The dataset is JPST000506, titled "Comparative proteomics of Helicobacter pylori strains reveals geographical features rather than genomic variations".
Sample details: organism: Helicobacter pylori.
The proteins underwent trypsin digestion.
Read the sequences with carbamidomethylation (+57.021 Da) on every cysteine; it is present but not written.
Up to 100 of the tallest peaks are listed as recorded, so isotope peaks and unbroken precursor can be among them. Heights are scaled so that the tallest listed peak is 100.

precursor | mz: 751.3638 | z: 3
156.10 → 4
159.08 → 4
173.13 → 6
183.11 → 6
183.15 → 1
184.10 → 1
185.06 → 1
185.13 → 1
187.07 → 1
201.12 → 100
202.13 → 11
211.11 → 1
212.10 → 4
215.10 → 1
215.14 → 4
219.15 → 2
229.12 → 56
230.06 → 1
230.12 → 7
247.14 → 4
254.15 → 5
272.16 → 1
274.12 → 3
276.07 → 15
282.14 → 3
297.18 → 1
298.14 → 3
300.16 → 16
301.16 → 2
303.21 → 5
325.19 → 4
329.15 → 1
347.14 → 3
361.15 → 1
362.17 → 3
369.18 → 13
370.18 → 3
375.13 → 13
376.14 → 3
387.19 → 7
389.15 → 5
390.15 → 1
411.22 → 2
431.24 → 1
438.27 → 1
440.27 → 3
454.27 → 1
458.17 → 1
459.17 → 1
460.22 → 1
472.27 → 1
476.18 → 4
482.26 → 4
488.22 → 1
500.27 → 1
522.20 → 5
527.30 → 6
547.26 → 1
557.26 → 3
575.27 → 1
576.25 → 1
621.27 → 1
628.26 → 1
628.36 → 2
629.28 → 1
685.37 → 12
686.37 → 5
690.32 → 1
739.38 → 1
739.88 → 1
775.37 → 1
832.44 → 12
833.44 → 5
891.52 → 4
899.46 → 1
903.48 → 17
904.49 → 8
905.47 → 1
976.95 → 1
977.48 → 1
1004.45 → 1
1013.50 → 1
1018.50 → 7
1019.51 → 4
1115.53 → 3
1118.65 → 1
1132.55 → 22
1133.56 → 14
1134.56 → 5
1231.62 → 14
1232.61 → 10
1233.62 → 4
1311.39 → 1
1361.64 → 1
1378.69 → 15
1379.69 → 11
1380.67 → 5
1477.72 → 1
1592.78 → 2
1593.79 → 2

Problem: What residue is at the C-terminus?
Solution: It is lysine (K).

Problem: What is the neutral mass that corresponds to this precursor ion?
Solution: In daltons, 2251.070, from (m/z − 1.00728) × 3.

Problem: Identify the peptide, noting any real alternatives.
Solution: DLASLCDVFVNDAFGTSHRK [almost certain, 99%]

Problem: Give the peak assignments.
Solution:
  159.08 int(AS)
  185.13 int(LA)
  187.07 int(DA)
  201.12 a2
  202.13 a2 isotope
  211.11 b2-H2O
  215.10 int(DV)
  219.15 int(VF-CO)
  229.12 b2
  230.12 b2 isotope
  247.14 int(VF)
  272.16 a3
  274.12 int(LC)
  276.07 int(CD)
  282.14 b3-H2O
  300.16 b3
  301.16 b3 isotope
  303.21 y2
  329.15 int(VND)
  361.15 int(SLC)
  362.17 int(DVF)
  369.18 b4-H2O
  370.18 b4-H2O isotope
  375.13 int(CDV)
  376.14 int(CDV) isotope
  387.19 b4
  389.15 int(LCD)
  390.15 int(LCD) isotope
  440.27 y3
  472.27 a5
  476.18 int(SLCD)
  482.26 b5-H2O
  488.22 int(LCDV)
  500.27 b5
  522.20 int(CDVF)
  527.30 y4
  628.36 y5
  685.37 y6
  686.37 y6 isotope
  739.38 y13 2+
  739.88 y13 2+ isotope
  832.44 y7
  833.44 y7 isotope
  903.48 y8
  904.49 y8 isotope
  1018.50 y9
  1019.51 y9 isotope
  1115.53 y10-NH3
  1132.55 y10
  1133.56 y10 isotope
  1134.56 y10 2nd isotope
  1231.62 y11
  1232.61 y11 isotope
  1233.62 y11 2nd isotope
  1378.69 y12
  1379.69 y12 isotope
  1380.67 y12 2nd isotope
  1592.78 y14
  1593.79 y14 isotope

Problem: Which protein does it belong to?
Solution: Phosphoglycerate kinase (pgk, P56154, Helicobacter pylori), residues 140 to 159.

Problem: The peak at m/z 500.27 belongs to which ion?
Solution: m/z 500.27 represents b5, namely the first 5 residues (DLASL), charge 1+.